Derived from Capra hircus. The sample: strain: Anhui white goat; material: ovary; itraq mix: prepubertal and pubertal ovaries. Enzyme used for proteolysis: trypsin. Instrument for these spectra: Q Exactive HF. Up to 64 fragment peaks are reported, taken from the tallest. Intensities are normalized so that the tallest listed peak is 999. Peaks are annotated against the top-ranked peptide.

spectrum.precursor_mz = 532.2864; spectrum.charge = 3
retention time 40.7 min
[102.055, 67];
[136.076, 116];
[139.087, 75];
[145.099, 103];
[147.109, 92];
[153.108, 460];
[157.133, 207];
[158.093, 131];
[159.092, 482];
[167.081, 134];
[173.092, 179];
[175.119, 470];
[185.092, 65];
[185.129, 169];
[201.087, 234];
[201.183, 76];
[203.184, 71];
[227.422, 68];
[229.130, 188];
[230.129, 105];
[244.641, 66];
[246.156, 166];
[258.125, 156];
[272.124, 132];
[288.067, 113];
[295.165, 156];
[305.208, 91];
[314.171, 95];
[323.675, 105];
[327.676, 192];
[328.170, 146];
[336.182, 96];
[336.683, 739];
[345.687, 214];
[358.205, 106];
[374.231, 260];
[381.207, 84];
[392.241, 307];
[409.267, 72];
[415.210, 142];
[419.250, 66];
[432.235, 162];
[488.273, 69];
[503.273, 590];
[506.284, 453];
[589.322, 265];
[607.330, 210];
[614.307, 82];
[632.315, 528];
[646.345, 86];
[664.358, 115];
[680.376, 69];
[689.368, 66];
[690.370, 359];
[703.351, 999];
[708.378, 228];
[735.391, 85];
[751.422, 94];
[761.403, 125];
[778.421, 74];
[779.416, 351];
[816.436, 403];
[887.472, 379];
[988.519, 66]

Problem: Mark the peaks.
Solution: y6+ (703.351), y4+ (503.273), y5+ (632.315), imm W (159.092), y1+ (175.119), b2+ (506.284), y7+ (816.436), y8+ (887.472), b4-H2O+ (690.370), b5+ (779.416), b1+ (392.241), b3-H2O+ (589.322), internal-AE (201.087), b4+ (708.378), b3+ (607.330), internal-AI-CO (157.133), y2-NH3+ (229.130), internal-TA (173.092), internal-AI (185.129), y2+ (246.156), y3+ (432.235), internal-AW (258.125), y3-NH3+ (415.210), internal-AEA (272.124), y1-NH3+ (158.093), b5-H2O+ (761.403), internal-AW-CO (230.129), internal-IAE (314.171), a5+ (751.422), y5-H2O+ (614.307), b2-H2O+ (488.273), imm E (102.055), y9+ (988.519)

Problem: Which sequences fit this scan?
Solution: (itraq8)-SNTTAIAEAWAR (high)

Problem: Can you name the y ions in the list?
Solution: y1, y2, y3, y4, y5, y6, y7, y8 and y9.

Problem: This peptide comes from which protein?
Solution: Tubulin alpha chain-like 3 (LRRC74B, A0A8C2RP17), residues 719 to 730 (shared; other genes: 14).

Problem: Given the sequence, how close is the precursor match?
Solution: The error is -2.8 ppm, given a calculated m/z of 532.2879.